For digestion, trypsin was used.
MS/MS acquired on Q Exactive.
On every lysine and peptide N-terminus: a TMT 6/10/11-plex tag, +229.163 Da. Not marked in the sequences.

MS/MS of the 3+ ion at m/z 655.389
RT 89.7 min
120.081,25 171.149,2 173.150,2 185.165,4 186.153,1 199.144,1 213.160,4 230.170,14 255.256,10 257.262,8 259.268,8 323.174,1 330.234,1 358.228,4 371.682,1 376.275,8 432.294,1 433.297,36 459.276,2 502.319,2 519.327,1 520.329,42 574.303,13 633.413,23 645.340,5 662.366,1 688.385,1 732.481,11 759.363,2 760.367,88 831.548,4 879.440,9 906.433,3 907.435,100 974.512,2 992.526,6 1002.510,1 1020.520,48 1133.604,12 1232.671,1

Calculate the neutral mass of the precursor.
Neutral mass: 1963.145 Da; formula: (m/z − 1.00728) × 3.

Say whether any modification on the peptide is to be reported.
No, nothing to report.

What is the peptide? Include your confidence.
QTDADFILVVLSGK
P(correct): 99%

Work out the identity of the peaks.
907.435 [b_6], 760.367 [b_5], 1020.520 [b_7], 520.329 [y_3], 433.297 [y_2], 120.081 [immonium F], 633.413 [y_4], 230.170 [whole tag], 574.303 [b_3], 1133.604 [b_8], 732.481 [y_5], 879.440 [a_6], 376.275 [y_1], 992.526 [a_7], 645.340 [b_4], 358.228 [b_1], 831.548 [y_6], 185.165 [internal LV-CO], 213.160 [internal LV], 459.276 [b_2], 171.149 [internal VV-CO], 502.319 [y_3-H2O], 1232.671 [b_9], 330.234 [a_1], 1002.510 [b_7-H2O], 199.144 [internal VV]

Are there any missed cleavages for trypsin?
Missed cleavages: none.